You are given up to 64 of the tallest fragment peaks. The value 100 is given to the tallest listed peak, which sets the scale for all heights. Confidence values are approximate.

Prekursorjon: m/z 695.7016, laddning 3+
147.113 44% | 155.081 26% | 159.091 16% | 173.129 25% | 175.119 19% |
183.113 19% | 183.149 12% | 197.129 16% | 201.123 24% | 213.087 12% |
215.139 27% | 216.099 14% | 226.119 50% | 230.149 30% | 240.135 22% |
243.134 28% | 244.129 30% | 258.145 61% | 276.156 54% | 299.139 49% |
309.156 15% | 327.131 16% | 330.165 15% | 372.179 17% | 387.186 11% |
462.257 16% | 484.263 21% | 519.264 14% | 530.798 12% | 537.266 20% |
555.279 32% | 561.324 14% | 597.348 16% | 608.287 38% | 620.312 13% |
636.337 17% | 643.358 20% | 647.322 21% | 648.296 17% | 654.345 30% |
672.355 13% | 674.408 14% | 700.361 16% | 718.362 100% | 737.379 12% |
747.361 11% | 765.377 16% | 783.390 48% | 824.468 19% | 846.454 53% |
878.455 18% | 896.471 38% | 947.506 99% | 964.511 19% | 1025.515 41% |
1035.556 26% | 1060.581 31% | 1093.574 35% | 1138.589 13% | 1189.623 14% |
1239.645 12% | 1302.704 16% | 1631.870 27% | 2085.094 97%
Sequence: [-17.0265]-QVDKTVEIEITKAELEEK
Posterior probability: 99%
Close rivals: none
Mods: cyclisation to pyroglutamate on the N-terminus | Precursor mass error: -2.8 ppm | Intensity explained: 66% | Bond coverage: 12 of 17 | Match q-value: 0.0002 | Protein match: Septin-type G domain-containing protein (BJF96_g1481, A0A2J8FKX2) | Taxon: Verticillium dahliae
Ion assignments:
147.113,y1
173.129,int(TV-CO)
183.113,a2
197.129,int(IT-H2O)
201.123,int(TV)
215.139,int(IT)
230.149,int(KT)
243.134,int(EI)
244.129,int(DK)
258.145,y2-H2O
276.156,y2
330.165,int(TVE)
387.186,y3-H2O
530.798,y9++
537.266,b5-H2O
555.279,b5
636.337,b6-H2O
647.322,y5
654.345,b6
700.361,y6-H2O
718.362,y6
765.377,b7-H2O
783.390,b7
846.454,y7
878.455,b8-H2O
896.471,b8
947.506,y8
1025.515,b9
1060.581,y9
1138.589,b10
1189.623,y10
1239.645,b11
1302.704,y11
1631.870,y14
2085.094,precursor

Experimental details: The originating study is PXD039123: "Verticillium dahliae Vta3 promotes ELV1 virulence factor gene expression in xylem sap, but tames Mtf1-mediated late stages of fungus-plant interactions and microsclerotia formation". The sample analysed here came from Verticillium dahliae JR2. Experimental condition: strain: JR2; material: mycelium; medium: potato dextrose medium; time: 5 days growth; extract: GFP-Trap pull-down eluate. Protein cleavage by trypsin. The measurements were made on Q Exactive HF. Fragment peaks have been charge-reduced to 1+ wherever their charge could be determined.